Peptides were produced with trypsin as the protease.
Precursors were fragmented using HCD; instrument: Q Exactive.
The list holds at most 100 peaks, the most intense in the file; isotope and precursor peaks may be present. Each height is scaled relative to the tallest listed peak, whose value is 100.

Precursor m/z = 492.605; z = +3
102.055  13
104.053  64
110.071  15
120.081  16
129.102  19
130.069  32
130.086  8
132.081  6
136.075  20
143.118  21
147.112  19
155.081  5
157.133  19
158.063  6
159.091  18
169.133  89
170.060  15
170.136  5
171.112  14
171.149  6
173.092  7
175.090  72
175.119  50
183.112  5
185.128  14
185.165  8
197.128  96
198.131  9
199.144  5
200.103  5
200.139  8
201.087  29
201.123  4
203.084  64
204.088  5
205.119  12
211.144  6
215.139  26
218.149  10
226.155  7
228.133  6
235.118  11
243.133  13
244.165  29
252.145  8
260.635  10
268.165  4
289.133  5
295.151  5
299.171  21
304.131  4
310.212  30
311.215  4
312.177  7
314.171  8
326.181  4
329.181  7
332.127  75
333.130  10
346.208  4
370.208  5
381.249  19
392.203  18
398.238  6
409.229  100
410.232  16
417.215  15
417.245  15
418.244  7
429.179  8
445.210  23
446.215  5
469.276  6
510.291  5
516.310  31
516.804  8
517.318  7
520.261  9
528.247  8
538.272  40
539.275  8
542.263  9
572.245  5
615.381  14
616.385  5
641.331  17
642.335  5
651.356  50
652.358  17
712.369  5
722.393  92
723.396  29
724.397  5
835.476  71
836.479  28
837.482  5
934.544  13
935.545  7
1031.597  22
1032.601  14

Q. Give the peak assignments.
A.
175.119 → y1 +R
312.177 → y2 +H
409.229 → y3 +P
205.119 → y3(2+)
538.272 → y4 +E
651.356 → y5 +I
326.181 → y5(2+)
722.393 → y6 +A
835.476 → y7 +I
934.544 → y8 +V
1031.597 → y9 +P
203.084 → b2 +MA
332.127 → b3 +E
445.210 → b4 +I
542.263 → b5 +P
641.331 → b6 +V
295.151 → y2-NH3
392.203 → y3-NH3
520.261 → y4-H2O
260.635 → y4-H2O(2+)
175.090 → a2
304.131 → a3
417.215 → a4
157.133 → IA-CO internal
169.133 → PV-CO internal
173.092 → AE-CO internal
185.128 → IA internal
197.128 → PV internal
201.087 → AE internal
211.144 → IP internal
215.139 → EI-CO internal
235.118 → PH internal
243.133 → EI internal
310.212 → IPV internal
314.171 → AEI internal
381.249 → PVIA internal
102.055 → immonium E
104.053 → immonium M
110.071 → immonium H
170.136 → PV-CO internal isotope
198.131 → PV internal isotope
204.088 → b2 isotope
311.215 → IPV internal isotope
333.130 → b3 isotope
410.232 → y3 isotope
446.215 → b4 isotope
539.275 → y4 isotope
642.335 → b6 isotope
652.358 → y5 isotope
723.396 → y6 isotope
724.397 → y6 2nd isotope
836.479 → y7 isotope
837.482 → y7 2nd isotope
935.545 → y8 isotope
1032.601 → y9 isotope

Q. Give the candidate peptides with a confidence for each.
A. MAEIPVIAIEPHR (prob. 99%)

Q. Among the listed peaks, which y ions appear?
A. y1, y2, y3, y4, y5, y6, y7, y8 and y9.